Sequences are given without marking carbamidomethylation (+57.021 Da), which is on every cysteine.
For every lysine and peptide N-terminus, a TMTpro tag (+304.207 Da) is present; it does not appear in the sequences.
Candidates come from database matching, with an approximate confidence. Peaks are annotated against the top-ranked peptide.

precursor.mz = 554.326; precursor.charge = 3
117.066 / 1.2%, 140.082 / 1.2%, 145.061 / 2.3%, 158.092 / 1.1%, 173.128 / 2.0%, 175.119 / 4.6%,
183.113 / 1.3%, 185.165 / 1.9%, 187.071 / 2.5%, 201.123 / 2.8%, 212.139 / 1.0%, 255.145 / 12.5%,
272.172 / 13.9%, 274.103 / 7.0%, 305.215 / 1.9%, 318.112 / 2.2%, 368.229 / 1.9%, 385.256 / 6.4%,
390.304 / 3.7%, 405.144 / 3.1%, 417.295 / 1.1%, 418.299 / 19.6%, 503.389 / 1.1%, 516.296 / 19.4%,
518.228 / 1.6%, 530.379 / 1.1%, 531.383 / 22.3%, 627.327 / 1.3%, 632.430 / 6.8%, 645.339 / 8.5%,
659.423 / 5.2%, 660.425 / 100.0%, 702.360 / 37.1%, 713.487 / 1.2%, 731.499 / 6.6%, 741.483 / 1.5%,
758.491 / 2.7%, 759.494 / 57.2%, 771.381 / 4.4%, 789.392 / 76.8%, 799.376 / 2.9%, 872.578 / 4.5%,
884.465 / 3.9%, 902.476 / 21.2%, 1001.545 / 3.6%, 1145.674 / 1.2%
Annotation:
* 175.119 = y1
* 272.172 = y2
* 385.256 = y3
* 516.296 = y4
* 645.339 = y5
* 702.360 = y6
* 789.392 = y7
* 902.476 = y8
* 1001.545 = y9
* 418.299 = b1
* 531.383 = b2
* 660.425 = b3
* 759.494 = b4
* 872.578 = b5
* 1145.674 = b8
* 158.092 = y1-NH3
* 255.145 = y2-NH3
* 368.229 = y3-NH3
* 627.327 = y5-H2O
* 771.381 = y7-H2O
* 884.465 = y8-H2O
* 741.483 = b4-H2O
* 390.304 = a1
* 503.389 = a2
* 632.430 = a3
* 731.499 = a4
* 117.066 = SG-CO internal
* 145.061 = SG internal
* 173.128 = LS-CO internal
* 183.113 = LS-H2O internal
* 187.071 = GE internal
* 201.123 = LS internal
* 274.103 = SGE internal
* 318.112 = GEM internal
* 405.144 = SGEM internal
* 305.215 = cleaved tag
Rank 1: LLEVLSGEMLPR
Conf.: 0.99
Lower-ranked matches: none in contention
Mods: only the fixed ones
Chemical formula: C68[13C]7H130N16[15N]2O21S
Monoisotopic mass: 1659.9554 Da
Measured neutral mass: 1659.956 Da

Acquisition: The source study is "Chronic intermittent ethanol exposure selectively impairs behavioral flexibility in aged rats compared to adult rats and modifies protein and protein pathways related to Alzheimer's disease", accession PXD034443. The sample comes from Rattus norvegicus. Experimental condition: material: hippocampus; time: young adult (8 weeks old at start); tmt mix: ethanol gavage and water gavage rats; fraction: 16. The enzyme used for digestion was trypsin. Instrument | Q Exactive HF.